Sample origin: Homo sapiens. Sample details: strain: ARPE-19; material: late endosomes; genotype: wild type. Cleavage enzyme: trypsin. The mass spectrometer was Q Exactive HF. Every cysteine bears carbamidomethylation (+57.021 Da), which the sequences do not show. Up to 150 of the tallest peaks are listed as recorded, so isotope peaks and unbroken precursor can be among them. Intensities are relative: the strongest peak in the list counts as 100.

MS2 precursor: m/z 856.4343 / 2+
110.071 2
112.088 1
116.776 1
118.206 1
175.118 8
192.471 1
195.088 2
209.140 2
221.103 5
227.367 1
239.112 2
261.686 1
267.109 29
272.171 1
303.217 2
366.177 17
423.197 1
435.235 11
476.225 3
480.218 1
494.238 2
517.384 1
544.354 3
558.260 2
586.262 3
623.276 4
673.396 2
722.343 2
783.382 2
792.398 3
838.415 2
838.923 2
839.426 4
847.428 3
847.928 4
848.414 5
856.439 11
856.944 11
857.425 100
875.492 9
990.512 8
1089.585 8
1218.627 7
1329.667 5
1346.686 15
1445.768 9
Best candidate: EHVQEVDTTEQLKR
Probability: 0.99
Modifications: none | Chemical formula: C71H118N22O27 | Precursor mass error: +0.2 ppm | Bonds covered: 9 of 13 | Protein: Myelin regulatory factor (MYRF, Q9Y2G1) | Observed mass: 1710.854 Da | Residues the ladder does not order: E1-H2, Q11-K13
Explained peaks: 110.071 imm(H) | 112.088 imm(R-NH3) | 175.118 y(1) | 239.112 a(2) | 267.109 b(2) | 366.177 b(3) | 476.225 b(4)-H2O | 494.238 b(4) | 544.354 y(4) | 623.276 b(5) | 673.396 y(5) | 722.343 b(6) | 847.428 parent-H2O(2+) | 847.928 parent-H2O(2+) isotope | 875.492 y(7) | 990.512 y(8) | 1089.585 y(9) | 1218.627 y(10) | 1329.667 y(11)-NH3 | 1346.686 y(11)